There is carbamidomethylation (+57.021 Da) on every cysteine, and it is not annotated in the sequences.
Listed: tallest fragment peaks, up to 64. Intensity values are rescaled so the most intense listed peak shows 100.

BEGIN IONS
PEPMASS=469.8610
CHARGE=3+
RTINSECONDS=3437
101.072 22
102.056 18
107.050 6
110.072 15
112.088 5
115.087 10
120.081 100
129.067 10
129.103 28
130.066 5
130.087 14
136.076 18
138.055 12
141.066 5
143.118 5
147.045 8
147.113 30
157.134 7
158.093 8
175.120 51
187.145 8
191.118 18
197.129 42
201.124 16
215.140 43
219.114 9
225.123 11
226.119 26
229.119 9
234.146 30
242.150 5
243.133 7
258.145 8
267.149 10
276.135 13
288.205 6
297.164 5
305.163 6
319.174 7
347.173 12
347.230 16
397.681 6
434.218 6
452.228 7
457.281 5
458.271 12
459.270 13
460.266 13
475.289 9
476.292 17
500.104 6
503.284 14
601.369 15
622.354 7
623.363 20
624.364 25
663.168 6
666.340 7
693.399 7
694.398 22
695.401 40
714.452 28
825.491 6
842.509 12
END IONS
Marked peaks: y1 147.113, y4 503.284, b4 500.104, b5 663.168, y1-H2O 129.103, y1-NH3 130.087, y2-NH3 258.145, immonium Q 101.072, immonium E 102.056, immonium Y 136.076
Call: AM(ox)VEYEIDLQK with an iron(III) ion in place of three protons (+52.911 Da) (unlocalised)
Certainty: tentative, 40%
Runners-up: n/a

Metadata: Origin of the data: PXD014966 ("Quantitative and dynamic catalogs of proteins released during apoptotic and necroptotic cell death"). Taxon: Homo sapiens. Experimental condition: time: 7 h; method: label-free. The enzyme used for digestion was trypsin. Tandem mass spectra were obtained by HCD.